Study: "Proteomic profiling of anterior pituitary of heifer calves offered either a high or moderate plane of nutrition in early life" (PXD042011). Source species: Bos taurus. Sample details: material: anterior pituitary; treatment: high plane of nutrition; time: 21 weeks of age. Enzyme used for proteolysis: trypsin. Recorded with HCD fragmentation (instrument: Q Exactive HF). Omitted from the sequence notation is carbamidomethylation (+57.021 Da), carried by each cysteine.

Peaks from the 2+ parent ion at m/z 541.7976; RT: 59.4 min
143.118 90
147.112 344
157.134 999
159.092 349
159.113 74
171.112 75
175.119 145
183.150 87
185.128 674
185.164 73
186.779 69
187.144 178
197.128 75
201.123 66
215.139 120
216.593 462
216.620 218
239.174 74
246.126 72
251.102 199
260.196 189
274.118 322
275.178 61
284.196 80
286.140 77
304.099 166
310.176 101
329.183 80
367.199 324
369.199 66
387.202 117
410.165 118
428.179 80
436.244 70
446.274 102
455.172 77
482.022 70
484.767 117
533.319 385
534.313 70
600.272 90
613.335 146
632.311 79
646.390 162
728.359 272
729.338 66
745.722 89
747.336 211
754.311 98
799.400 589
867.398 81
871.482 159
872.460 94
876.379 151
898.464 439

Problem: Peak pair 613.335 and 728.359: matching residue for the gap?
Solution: Here the gap is 115.024, a match for aspartate (D) with its residue mass of 115.027.

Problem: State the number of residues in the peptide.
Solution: It has 10 residues.

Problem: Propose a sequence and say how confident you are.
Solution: ALVADFVGYK
Probability: 0.99
Also possible: none

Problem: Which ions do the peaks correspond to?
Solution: 157.134 a2, 185.128 b2, 799.400 y7, 898.464 y8, 147.112 y1, 367.199 y3, 728.359 y6, 613.335 y5, 310.176 y2, 143.118 int. VA-CO, 284.196 b3, 286.140 int. VAD, 171.112 int. VA

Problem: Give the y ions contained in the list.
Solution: y1, y2, y3, y5, y6, y7 and y8.

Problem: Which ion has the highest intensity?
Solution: m/z 157.134 corresponds to a2, i.e. the first 2 residues (AL), charge 1+, minus CO.

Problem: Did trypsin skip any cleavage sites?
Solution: Zero.

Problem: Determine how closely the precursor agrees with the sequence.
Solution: -0.1 ppm, based on a calculated m/z of 541.7977.